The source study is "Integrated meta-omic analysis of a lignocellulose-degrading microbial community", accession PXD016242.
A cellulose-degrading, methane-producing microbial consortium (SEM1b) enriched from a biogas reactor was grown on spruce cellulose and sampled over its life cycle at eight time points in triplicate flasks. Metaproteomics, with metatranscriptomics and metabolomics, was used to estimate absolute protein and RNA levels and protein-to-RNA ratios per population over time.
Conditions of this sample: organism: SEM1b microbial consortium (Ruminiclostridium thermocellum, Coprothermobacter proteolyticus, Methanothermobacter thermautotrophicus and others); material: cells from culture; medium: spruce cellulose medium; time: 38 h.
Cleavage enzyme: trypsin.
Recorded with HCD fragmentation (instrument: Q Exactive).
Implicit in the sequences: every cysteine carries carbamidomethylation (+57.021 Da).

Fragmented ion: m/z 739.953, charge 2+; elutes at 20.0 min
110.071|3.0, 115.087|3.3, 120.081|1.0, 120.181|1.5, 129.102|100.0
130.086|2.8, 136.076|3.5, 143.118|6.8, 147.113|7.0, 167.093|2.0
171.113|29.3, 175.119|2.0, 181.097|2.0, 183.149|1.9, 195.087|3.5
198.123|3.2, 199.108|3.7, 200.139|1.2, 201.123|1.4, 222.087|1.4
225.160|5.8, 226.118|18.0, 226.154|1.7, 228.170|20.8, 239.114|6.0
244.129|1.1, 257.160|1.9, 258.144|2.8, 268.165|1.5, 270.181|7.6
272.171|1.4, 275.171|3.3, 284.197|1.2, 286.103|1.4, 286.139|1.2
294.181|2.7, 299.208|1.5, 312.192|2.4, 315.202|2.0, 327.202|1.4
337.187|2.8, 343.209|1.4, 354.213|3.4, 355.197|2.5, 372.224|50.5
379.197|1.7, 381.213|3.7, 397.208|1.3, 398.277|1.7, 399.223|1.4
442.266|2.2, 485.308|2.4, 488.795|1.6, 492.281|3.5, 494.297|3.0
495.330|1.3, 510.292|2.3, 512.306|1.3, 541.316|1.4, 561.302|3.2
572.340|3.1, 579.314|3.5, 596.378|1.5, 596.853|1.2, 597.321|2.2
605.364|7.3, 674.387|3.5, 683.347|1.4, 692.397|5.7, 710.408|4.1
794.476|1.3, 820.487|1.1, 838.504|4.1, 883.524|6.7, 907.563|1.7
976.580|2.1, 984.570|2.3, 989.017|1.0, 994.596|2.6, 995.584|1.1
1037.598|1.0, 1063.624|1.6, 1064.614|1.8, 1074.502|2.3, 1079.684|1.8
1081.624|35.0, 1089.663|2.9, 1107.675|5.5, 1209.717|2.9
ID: VAVKPTPTISIPQK [firm, 99%]
Molecular formula: C68H119N17O19
Bonds covered: 11 of 13
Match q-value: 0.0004
Precursor neutral mass: 1477.891 Da
Residues whose order the peaks leave open: V1-A2, P7-T8
Marked peaks: 129.102 (y1-H2O+), 372.224 (y3+), 1081.624 (y10+), 171.113 (b2+), 228.170 (int(VK)), 226.118 (int(PQ)), 270.181 (b3+), 605.364 (y11++), 147.113 (y1+), 143.118 (a2+), 883.524 (y8+), 1107.675 (b11+), 199.108 (int(PT)), 354.213 (y3-H2O+), 275.171 (y2+), 198.123 (int(PQ-CO)), 572.340 (y5+), 1089.663 (b11-H2O+), 1209.717 (y11+), 130.086 (y1-NH3+), 258.144 (y2-NH3+), 294.181 (int(PTI-H2O)), 994.596 (b10+), 355.197 (y3-NH3+), 485.308 (y4+), 312.192 (int(PTI)), 984.570 (y9+), 510.292 (int(PTPTI)), 442.266 (y8++), 597.321 (int(PTPTIS)), 976.580 (b10-H2O+), 181.097 (int(PT-H2O)), 257.160 (y2-H2O+), 1079.684 (a11+), 398.277 (b4+), 907.563 (b9+), 226.154 (int(KP)), 488.795 (b10-H2O++), 596.378 (b6+), 299.208 (int(AVK)), 541.316 (y10++), 201.123 (int(IS)), 399.223 (int(PTIS)), 327.202 (int(KPT)), 495.330 (b5+), 794.476 (b8+), 397.208 (int(PTPT)), 512.306 (int(PTISI)), 596.853 (y11-NH3++)